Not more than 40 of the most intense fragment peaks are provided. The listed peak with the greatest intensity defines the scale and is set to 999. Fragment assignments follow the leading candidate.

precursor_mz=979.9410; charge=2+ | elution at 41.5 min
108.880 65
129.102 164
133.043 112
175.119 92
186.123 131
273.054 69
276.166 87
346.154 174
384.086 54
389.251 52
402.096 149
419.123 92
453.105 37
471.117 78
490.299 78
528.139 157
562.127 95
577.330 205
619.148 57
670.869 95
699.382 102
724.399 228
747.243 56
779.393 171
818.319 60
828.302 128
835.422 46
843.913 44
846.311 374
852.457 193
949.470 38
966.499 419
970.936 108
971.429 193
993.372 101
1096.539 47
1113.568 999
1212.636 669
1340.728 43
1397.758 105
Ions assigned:
mz,ion
1113.57,y9+
1212.64,y10+
966.50,y8+
846.31,b7+
724.40,y6+
577.33,y5+
852.46,y7+
971.43,p-NH3++
346.15,int C[Carbamidomethyl]GK
779.39,y13++
402.10,b3+
186.12,int GK
828.30,b7-H2O+
133.04,Imm-C(cam)
970.94,p-H2O++
1397.76,y12+
699.38,y12++
993.37,b8+
562.13,b4+
670.87,y11++
175.12,y1+
419.12,int EEC[Carbamidomethyl]
276.17,y2+
490.30,y4+
273.05,b2+
818.32,a7+
619.15,b5+
747.24,b6+
384.09,b3-H2O+
389.25,y3+
1096.54,y9-NH3+
835.42,y7-NH3+
843.91,y14++
1340.73,y11+
949.47,y8-NH3+
Peptide matches:
- C[Pyro-carbamidomethyl]EEC[Carbamidomethyl]GKVFNQFSTLTR [75%]
Observed mass: 1957.867 Da

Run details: Recorded for this sample: run type: standard; material: synthetic tryptic peptide pool. Instrument: Orbitrap Fusion ETD; fragmentation: HCD. Origin: chemical peptide synthesis.